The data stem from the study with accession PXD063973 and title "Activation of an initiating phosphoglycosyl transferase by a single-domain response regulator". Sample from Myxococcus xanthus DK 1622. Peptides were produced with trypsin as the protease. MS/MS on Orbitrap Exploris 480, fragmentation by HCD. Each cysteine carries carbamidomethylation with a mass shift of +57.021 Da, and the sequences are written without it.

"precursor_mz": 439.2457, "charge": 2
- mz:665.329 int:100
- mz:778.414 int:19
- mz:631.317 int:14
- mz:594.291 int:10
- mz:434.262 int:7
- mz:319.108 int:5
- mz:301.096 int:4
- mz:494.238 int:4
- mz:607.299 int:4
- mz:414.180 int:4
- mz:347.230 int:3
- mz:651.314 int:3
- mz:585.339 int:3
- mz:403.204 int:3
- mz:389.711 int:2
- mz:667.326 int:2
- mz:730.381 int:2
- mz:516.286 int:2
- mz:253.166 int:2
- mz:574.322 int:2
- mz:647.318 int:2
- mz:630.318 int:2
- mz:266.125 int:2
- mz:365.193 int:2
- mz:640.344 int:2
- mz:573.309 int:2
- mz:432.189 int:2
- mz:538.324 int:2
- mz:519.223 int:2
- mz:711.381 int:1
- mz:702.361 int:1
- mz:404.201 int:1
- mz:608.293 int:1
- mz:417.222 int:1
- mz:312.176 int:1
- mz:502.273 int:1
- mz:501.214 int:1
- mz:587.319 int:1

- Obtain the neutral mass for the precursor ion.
  876.477 Da, which is the difference m/z − 1.00728 multiplied by 2.

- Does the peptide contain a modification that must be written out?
  No, nothing to report.

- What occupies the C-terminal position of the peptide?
  That is lysine (K).

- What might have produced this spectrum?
  1. VIACSLSK (confidence 99%)

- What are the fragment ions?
  y6 at 665.329; y7 at 778.414; y5 at 594.291; y4 at 434.262; internal-ACS at 319.108; internal-ACS-H2O at 301.096; y3 at 347.230; y7^2 at 389.711; y6-H2O at 647.318; internal-IACS at 432.189
Probably mixed in: HQVELANELHK, 3+, precursor 439.90. Ions: b2 at 266.125; b3 at 365.193; b4 at 494.238; y5 at 640.344; y6 at 711.381